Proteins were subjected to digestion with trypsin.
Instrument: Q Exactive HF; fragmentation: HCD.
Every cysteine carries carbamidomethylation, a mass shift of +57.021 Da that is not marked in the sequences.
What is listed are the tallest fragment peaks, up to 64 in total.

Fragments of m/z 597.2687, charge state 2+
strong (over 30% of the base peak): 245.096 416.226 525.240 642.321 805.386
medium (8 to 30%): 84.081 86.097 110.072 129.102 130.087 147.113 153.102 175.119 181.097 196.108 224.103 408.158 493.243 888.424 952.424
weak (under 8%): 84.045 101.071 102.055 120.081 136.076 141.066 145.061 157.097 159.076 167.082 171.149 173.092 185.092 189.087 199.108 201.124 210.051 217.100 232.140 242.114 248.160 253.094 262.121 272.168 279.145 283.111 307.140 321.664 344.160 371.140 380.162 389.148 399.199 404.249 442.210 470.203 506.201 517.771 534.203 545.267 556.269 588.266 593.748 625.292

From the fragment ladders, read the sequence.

Precursor m/z = 597.2687, charge = 2+, neutral mass = 1192.523 Da.

y series, read from the C-terminus, beginning at water plus a proton (19.018):
y1 175.119: +156.101 = R
y2 232.140: +57.021 = G
y4 416.226: +184.086 = a gap (could be P + S, in either order)
y5 545.267: +129.041 = E
y6 642.321: +97.054 = P
y7 805.386: +163.065 = Y
y8 952.424: +147.038 = M(+15.99)
From the final y ion to the whole peptide (MH+): 241.11 = residues left unassigned

b ions: N-terminus first, starting mass one proton (1.007):
b2 145.061: +144.054 = a gap (could be G + S, in either order)
b3 242.114: +97.053 = P
b4 389.148: +147.034 = M(+15.99)

Result: [gap 144.054]PM[Oxidation]YPE[gap 184.086]GR, incomplete where a mass is shown.

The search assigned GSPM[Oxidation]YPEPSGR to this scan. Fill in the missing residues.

The gap of 144.054 is GS, calculated 144.053.
The gap of 184.086 is PS, calculated 184.085.
Calculated mass 1192.518 Da; observed 1192.523 Da.

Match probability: 99%
Fragment ions: 84.045 [imm E-18], 102.055 [imm E], 136.076 [imm Y], 145.061 [b2], 157.097 [int(SP-28)], 167.082 [int(SP-18)], 175.119 [y1], 185.092 [int(SP)], 217.100 [int(PM[Oxidation]-28)], 224.103 [b3-18], 232.140 [y2], 242.114 [b3], 245.096 [int(PM[Oxidation])], 321.664 [y6^2], 371.140 [b4-18], 389.148 [b4], 399.199 [y4-17], 408.158 [int(PM[Oxidation]Y)], 416.226 [y4], 493.243 [y9-64^2], 525.240 [y9^2], 534.203 [b5-18], 545.267 [y5], 588.266 [p-18^2], 625.292 [y6-17], 642.321 [y6], 805.386 [y7], 888.424 [y8-64], 952.424 [y8]